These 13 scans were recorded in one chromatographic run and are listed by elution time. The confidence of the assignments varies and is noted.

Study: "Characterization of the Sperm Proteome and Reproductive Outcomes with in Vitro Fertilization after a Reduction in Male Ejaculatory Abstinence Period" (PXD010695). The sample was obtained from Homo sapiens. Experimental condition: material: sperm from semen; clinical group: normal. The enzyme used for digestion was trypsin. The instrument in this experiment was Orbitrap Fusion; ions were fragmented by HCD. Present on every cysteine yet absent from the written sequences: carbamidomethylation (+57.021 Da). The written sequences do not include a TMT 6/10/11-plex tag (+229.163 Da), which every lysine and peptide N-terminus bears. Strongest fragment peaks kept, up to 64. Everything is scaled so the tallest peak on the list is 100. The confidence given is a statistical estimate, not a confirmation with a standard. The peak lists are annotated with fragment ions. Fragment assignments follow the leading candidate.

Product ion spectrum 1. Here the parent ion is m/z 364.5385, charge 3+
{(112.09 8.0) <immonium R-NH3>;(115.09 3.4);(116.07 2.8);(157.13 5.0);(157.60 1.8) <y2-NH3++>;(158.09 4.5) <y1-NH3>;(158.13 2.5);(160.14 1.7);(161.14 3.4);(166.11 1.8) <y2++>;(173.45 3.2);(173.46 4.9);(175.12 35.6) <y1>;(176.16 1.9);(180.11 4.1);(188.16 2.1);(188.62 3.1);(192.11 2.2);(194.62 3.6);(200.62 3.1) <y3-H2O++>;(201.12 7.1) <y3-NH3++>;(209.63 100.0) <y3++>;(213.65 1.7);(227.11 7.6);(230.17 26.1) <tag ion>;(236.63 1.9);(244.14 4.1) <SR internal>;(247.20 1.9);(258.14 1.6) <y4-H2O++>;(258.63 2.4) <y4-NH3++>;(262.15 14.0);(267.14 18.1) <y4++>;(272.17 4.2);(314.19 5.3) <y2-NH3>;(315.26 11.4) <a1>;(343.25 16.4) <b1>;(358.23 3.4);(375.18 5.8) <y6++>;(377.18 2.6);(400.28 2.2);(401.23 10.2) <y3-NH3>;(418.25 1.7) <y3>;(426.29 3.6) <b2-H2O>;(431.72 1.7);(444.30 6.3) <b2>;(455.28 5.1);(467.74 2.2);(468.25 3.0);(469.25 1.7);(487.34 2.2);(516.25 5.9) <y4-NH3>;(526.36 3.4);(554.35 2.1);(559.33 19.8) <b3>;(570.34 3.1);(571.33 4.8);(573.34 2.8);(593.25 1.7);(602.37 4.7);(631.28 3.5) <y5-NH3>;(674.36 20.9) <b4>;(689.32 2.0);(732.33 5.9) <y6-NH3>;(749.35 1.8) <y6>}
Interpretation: ITDDSRR - very strong
Modified residues: only the fixed ones
Share of listed intensity explained: 73%

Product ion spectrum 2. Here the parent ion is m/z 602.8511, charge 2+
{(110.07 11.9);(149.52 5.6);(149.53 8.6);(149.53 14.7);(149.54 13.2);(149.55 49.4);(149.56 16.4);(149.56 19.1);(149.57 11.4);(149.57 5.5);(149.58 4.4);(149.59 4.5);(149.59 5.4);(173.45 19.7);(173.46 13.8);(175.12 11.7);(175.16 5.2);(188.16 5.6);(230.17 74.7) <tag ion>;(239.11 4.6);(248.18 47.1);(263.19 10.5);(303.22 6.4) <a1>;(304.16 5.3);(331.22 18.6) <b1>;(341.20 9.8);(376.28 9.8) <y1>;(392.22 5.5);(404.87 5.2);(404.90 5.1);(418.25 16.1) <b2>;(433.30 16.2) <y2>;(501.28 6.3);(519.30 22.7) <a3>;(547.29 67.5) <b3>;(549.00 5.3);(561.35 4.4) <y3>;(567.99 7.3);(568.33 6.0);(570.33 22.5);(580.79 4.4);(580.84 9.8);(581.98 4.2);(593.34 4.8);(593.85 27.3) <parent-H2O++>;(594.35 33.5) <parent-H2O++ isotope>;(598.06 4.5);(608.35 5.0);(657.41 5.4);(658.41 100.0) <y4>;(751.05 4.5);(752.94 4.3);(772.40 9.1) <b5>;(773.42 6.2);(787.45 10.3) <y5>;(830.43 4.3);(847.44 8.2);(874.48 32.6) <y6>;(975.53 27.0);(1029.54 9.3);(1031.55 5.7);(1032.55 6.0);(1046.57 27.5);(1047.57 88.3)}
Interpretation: TSEPQGK - very strong
Modified residues: only the fixed ones
Share of listed intensity explained: 43%

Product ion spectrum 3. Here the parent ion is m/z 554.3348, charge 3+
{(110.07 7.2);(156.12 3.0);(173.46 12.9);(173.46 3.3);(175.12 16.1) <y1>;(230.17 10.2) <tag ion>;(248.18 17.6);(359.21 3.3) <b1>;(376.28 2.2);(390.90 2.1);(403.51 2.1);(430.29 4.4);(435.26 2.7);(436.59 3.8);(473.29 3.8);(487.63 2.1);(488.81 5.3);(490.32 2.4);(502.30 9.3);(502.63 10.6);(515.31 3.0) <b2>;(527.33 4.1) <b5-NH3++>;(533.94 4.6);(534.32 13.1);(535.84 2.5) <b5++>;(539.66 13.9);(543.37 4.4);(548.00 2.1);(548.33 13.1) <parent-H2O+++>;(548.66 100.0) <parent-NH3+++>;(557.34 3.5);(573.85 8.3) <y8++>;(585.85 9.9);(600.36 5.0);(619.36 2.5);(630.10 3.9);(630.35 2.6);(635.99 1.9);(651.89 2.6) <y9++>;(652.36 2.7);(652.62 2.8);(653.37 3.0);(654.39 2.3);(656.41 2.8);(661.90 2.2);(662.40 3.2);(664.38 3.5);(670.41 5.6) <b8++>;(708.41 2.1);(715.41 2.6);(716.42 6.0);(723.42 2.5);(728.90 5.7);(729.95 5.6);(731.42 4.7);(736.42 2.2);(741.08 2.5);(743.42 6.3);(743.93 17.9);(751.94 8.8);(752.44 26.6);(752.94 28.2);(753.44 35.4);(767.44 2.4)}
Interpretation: ERPTKPTAFR - strong
Modified residues: only the fixed ones
Share of listed intensity explained: 33%

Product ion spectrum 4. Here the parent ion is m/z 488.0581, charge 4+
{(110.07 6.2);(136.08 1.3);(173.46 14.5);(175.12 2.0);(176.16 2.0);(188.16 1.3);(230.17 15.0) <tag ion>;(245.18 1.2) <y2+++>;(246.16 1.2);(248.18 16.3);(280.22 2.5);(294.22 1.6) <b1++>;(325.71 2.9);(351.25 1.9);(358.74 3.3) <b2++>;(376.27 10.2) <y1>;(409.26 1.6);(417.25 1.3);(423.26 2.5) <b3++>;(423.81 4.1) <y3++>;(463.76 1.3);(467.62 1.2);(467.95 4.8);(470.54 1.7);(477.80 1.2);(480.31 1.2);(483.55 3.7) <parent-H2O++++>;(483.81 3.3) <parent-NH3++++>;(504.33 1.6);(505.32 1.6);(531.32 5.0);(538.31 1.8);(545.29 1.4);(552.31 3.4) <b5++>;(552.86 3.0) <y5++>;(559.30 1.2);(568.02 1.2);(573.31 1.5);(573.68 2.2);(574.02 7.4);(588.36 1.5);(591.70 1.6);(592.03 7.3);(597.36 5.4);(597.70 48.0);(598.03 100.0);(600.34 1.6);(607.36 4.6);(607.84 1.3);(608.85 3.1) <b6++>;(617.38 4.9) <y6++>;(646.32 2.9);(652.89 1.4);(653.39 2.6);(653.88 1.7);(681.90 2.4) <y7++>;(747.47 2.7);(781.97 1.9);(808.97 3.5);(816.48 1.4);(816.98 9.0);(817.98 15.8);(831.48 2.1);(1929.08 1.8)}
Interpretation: KEEEELKK - strong
Modified residues: only the fixed ones
Share of listed intensity explained: 17%

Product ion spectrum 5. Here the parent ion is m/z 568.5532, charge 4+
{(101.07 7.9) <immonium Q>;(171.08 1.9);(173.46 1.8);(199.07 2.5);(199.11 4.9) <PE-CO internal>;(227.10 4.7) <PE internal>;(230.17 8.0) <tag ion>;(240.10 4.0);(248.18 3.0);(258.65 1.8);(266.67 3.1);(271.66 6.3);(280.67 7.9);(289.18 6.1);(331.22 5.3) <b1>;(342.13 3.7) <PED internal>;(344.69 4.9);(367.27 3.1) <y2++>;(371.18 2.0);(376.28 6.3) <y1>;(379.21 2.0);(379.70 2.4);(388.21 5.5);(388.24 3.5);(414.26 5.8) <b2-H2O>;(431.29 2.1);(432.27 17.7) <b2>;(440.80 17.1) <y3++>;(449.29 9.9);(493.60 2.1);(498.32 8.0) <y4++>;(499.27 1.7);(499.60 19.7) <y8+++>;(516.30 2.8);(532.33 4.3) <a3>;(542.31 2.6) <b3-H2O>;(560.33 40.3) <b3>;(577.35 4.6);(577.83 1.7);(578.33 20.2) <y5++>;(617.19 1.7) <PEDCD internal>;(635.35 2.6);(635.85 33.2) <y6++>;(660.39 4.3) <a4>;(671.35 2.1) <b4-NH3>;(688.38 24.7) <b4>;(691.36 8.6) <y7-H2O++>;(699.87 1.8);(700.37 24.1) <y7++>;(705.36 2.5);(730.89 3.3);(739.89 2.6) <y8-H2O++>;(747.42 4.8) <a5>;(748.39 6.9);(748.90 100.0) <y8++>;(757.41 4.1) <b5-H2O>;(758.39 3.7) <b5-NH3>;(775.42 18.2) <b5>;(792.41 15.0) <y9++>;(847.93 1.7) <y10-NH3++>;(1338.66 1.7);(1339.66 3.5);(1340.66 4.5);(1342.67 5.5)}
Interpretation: TTQQSPEDCDFKK - very strong
Modified residues: only the fixed ones
Share of listed intensity explained: 79%

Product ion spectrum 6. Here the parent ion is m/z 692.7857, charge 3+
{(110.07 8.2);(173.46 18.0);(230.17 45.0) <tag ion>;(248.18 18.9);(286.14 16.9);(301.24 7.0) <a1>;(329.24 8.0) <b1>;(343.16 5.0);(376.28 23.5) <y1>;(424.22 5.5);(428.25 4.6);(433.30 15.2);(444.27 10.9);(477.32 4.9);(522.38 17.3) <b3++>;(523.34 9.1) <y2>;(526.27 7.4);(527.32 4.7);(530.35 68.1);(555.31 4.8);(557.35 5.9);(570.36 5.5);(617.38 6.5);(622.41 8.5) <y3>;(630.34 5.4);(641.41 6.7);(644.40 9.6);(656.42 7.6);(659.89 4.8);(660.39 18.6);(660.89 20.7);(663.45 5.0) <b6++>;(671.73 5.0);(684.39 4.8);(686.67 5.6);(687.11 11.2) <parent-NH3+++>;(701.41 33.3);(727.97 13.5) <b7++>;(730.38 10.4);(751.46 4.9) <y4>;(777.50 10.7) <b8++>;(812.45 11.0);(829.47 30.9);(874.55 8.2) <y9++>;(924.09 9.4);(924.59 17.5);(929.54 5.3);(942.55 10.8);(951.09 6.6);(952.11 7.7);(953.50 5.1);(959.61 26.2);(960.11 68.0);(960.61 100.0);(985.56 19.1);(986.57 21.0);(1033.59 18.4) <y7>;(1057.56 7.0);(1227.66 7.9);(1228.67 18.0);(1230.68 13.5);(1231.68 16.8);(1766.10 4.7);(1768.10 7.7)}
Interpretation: VKKPGQEVFK - very strong
Modified residues: only the fixed ones
Share of listed intensity explained: 20%

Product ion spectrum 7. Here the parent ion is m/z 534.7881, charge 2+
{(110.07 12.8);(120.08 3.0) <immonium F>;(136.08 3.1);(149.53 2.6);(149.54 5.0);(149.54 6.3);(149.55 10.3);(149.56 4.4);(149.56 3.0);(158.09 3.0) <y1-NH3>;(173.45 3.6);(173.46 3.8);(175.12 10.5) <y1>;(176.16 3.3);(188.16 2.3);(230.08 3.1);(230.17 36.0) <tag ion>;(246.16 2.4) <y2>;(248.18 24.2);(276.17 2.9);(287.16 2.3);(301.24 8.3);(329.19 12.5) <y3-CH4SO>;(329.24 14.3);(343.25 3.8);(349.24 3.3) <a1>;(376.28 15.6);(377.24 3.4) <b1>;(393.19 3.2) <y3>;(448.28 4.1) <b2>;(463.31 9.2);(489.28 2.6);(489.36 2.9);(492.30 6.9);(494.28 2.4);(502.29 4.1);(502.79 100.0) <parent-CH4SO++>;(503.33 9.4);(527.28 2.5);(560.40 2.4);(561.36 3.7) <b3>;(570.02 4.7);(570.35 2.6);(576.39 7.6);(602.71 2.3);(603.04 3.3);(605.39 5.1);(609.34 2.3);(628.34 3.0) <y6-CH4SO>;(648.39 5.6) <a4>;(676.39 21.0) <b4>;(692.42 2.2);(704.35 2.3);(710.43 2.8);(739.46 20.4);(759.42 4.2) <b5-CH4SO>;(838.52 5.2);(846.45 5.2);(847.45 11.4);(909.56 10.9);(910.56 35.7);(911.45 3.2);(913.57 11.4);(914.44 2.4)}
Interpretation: FALDM(+15.99)AR - strong
Modified residues: oxidation on M5
Share of listed intensity explained: 41%

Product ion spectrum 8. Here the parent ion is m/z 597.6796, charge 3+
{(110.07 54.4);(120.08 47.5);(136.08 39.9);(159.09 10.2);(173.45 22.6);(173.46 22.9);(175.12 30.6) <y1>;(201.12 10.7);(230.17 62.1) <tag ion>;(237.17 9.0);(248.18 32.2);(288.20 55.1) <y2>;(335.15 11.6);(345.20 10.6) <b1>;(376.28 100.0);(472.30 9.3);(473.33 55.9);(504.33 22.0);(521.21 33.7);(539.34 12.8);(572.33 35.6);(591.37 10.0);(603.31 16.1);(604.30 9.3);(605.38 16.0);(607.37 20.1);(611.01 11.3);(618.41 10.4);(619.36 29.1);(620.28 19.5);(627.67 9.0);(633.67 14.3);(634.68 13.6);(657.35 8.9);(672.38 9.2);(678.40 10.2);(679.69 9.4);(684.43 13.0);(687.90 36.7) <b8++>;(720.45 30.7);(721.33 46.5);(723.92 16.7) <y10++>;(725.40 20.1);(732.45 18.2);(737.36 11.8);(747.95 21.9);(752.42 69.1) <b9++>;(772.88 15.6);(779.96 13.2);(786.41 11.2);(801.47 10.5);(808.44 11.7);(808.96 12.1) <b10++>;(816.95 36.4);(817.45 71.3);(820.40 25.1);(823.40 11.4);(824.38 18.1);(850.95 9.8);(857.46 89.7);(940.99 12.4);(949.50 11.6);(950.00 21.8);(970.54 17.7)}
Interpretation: DSLKETIEELR - weak

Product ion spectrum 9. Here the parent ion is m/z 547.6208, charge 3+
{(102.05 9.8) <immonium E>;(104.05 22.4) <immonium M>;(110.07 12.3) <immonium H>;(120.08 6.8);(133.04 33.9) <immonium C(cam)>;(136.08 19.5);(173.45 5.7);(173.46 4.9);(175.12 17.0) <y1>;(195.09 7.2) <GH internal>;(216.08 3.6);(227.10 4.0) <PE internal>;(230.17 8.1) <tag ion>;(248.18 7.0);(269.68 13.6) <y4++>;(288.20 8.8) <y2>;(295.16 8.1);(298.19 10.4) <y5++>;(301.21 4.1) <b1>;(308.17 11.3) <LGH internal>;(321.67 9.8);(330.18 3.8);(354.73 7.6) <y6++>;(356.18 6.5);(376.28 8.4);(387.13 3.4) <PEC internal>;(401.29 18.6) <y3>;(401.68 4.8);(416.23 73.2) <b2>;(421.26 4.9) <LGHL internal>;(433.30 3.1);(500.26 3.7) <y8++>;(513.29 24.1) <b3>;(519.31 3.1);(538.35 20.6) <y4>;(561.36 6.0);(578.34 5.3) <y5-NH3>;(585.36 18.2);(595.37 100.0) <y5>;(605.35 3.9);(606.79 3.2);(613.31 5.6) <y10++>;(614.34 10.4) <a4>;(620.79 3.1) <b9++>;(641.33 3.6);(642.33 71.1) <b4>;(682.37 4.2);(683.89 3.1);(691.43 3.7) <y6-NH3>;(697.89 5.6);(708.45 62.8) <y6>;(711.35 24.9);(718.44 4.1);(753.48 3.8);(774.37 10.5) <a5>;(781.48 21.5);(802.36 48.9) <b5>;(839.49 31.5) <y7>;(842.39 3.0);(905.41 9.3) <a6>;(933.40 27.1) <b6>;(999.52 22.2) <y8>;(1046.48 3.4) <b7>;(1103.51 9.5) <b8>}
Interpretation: ADPECMLGHLLR - very strong
Modified residues: only the fixed ones
Share of listed intensity explained: 79%

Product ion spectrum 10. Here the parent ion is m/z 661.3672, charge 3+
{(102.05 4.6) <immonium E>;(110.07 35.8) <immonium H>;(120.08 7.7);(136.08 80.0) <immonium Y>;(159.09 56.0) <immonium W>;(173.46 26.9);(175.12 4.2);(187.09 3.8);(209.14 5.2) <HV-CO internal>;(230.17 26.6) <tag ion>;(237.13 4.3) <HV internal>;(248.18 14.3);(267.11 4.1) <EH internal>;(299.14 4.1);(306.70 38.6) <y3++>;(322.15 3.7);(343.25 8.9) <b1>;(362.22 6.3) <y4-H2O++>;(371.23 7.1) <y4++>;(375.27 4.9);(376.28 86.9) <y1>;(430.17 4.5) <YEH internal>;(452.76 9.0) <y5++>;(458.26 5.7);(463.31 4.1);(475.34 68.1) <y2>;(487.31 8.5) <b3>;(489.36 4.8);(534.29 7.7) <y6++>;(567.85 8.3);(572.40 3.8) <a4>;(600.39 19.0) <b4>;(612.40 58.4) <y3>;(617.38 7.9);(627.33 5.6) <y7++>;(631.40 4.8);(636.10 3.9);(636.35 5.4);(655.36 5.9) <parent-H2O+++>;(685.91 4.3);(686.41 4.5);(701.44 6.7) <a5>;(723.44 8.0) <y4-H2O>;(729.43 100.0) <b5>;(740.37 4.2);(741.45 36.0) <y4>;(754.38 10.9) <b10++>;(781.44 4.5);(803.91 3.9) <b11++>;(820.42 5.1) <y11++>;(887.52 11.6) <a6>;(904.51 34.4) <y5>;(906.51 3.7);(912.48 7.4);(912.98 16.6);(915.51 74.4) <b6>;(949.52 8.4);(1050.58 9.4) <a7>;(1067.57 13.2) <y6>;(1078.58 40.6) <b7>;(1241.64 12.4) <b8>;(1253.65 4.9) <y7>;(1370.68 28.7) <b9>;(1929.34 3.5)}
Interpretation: IGSLEWYYEHVK - very strong
Modified residues: only the fixed ones
Share of listed intensity explained: 85%

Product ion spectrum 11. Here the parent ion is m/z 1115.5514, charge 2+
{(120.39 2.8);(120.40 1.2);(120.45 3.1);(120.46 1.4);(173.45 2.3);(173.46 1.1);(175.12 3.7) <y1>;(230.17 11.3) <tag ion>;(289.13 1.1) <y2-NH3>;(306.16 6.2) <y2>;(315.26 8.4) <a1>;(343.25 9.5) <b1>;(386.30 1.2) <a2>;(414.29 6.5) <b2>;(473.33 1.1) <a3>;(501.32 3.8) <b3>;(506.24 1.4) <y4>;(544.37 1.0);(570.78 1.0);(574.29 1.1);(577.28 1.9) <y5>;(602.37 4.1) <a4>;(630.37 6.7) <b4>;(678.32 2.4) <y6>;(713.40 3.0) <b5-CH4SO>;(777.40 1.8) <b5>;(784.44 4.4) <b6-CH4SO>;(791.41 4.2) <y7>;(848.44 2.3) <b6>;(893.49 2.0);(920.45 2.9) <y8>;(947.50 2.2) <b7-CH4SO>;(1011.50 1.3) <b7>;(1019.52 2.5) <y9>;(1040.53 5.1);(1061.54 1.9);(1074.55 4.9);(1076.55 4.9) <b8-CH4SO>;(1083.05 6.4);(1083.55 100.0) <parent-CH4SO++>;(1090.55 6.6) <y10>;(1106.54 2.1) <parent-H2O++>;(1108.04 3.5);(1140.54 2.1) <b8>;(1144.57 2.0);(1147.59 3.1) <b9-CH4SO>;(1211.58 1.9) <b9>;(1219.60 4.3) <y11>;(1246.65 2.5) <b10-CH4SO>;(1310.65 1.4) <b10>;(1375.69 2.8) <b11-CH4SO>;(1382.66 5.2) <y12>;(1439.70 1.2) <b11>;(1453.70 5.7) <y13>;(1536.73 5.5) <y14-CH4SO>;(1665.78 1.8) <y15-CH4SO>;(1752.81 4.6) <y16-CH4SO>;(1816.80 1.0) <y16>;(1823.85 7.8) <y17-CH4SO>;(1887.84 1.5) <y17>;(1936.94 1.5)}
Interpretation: IASEM(+15.99)AYEAVELTAAEMR - very strong
Modified residues: oxidation on M5
Share of listed intensity explained: 86%

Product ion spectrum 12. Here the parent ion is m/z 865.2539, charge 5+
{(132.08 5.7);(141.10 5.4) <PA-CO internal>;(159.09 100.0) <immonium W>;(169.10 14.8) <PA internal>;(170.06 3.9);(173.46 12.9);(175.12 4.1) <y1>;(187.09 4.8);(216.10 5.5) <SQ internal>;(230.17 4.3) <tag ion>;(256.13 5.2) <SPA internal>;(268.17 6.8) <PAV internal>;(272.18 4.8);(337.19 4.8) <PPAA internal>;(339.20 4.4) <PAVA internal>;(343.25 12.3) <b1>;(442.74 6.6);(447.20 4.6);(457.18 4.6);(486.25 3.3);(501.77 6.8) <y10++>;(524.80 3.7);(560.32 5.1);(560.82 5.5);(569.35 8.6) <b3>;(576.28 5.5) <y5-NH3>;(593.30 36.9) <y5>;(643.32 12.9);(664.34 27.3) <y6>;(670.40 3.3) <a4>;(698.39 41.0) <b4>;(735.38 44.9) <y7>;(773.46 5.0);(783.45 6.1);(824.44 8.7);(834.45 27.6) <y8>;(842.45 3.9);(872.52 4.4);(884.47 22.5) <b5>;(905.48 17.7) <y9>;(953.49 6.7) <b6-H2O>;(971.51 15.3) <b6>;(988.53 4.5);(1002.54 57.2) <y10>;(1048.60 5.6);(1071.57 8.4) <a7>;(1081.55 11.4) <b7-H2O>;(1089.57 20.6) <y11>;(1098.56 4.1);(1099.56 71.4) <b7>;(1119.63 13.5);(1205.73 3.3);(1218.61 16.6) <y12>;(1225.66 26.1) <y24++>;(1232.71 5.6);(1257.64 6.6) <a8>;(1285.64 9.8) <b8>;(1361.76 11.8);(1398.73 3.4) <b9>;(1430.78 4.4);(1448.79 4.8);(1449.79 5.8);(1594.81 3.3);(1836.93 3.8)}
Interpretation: LPEEWSQWLGGSSWPGYVRPLPPAAIESPAVAAPAYSR - strong
Modified residues: only the fixed ones
Share of listed intensity explained: 79%

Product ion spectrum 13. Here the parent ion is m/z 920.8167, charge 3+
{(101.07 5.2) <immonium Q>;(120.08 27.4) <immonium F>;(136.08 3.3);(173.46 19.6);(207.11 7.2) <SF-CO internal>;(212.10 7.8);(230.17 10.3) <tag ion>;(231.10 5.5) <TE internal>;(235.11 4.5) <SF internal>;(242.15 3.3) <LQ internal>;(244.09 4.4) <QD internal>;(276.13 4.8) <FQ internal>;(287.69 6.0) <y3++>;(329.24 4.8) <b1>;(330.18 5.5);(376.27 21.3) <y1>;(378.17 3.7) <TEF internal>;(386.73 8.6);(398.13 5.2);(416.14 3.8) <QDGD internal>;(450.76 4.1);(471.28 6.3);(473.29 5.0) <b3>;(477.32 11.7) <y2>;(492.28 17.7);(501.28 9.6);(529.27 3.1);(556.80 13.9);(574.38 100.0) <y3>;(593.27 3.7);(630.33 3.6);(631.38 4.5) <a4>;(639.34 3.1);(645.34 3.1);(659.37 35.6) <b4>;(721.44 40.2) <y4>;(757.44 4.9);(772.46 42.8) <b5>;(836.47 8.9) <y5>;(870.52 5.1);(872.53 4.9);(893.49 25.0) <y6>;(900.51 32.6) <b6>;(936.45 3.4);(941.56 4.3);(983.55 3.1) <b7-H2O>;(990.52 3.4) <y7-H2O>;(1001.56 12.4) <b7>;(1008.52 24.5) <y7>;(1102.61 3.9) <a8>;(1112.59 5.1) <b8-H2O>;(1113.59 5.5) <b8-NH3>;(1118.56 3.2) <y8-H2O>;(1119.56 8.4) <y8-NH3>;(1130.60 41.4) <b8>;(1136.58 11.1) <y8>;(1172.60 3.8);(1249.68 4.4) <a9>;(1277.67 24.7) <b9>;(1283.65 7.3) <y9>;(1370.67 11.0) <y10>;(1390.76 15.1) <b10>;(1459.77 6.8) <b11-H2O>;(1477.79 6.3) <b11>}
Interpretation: VSGWLQTEFLSFQDGDFPTK - very strong
Modified residues: only the fixed ones
Share of listed intensity explained: 81%